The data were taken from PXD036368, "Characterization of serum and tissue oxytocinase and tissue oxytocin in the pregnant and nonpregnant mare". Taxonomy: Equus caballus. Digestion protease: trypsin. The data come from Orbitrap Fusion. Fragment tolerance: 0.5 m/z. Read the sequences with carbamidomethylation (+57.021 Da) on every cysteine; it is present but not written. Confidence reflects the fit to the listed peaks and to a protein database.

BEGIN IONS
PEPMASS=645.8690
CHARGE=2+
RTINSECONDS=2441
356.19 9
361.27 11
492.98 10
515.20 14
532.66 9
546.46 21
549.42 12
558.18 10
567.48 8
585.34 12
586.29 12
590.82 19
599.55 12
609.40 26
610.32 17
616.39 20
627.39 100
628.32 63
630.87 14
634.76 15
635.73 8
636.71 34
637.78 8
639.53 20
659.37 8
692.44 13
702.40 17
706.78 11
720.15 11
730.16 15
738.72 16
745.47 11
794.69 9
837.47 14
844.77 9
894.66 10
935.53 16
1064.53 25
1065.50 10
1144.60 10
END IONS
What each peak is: 361.27: y3; 546.46: y5; 659.37: y6; 935.53: y8; 1064.53: y9; 356.19: b3; 745.47: b6; 1144.60: b10; 636.71: prec-H2O^2+; 1065.50: y9 M+1
Interpretation: LLEFELGQLTK - 99%
Modified residues: none
Elemental formula: C60H99N13O18
Monoisotopic mass: 1289.7231 Da
Precursor error: +0.3 ppm
Intensity explained: 22%
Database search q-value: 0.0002
Observed mass: 1289.723 Da
Residues whose order the peaks leave open: F4-E5, G7-Q8, L9-T10